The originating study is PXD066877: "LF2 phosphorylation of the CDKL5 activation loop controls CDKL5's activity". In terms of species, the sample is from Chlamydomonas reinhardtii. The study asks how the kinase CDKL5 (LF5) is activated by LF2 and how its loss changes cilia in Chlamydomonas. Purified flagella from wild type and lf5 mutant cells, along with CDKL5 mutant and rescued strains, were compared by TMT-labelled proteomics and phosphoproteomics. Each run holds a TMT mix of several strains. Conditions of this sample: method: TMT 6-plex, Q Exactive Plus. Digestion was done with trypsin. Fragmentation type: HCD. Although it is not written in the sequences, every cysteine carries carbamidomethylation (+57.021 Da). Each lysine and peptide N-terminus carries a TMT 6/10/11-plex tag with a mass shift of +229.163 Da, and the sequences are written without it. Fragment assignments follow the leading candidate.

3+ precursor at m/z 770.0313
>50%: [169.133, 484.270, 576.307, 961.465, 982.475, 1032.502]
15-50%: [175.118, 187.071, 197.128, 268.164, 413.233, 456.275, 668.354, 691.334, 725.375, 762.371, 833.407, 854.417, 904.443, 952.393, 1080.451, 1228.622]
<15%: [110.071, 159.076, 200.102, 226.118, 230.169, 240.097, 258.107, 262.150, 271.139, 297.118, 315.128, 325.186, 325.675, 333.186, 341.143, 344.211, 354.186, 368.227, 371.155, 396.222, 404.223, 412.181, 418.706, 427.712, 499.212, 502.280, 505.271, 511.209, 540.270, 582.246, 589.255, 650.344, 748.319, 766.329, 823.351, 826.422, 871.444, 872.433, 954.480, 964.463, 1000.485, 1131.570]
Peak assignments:
* 175.12 = y1 +R
* 262.15 = y2 +S
* 333.19 = y3 +A
* 404.22 = y4 +A
* 505.27 = y5 +T
* 576.31 = y6 +A
* 691.33 = y7 +D
* 762.37 = y8 +A
* 833.41 = y9 +A
* 904.44 = y10 +A
* 961.47 = y11 +G
* 1032.50 = y12 +A
* 1131.57 = y13 +V
* 1228.62 = y14 +P
* 344.21 = b2 +GG
* 511.21 = b3 +S(+79.97)
* 582.25 = b4 +A
* 766.33 = b6 +PS
* 823.35 = b7 +G
* 952.39 = b8 +E
* 1080.45 = b9 +Q
* 413.23 = b3-H3PO4
* 484.27 = b4-H3PO4
* 668.35 = b6-H3PO4
* 748.32 = b6-H2O
* 725.38 = b7-H3PO4
* 854.42 = b8-H3PO4
* 982.48 = b9-H3PO4
* 159.08 = int. AS
* 169.13 = int. PV-CO
* 187.07 = int. GE
* 197.13 = int. PV
* 200.10 = int. AGA
* 226.12 = int. QP
* 240.10 = int. EQ-H2O
* 258.11 = int. EQ
* 268.16 = int. PVA
* 271.14 = int. AGAA
* 297.12 = int. GEQ-H2O
* 315.13 = int. GEQ
* 325.19 = int. QPV
* 371.16 = int. PSGE
* 396.22 = int. QPVA
* 412.18 = int. GEQP
* 499.21 = int. PSGEQ
* 230.17 = intact tag
Top hit: GGS(+79.97)APSGEQPVAGAAADATAASR
Match confidence: 0.99
Molecular formula: C88[13C]4H152N28[15N]O38P | Calculated monoisotopic mass: 2307.0695 Da | Explained intensity: 88% | Neutral mass: 2307.072 Da | Residues whose order the peaks leave open: G1-G2, P5-S6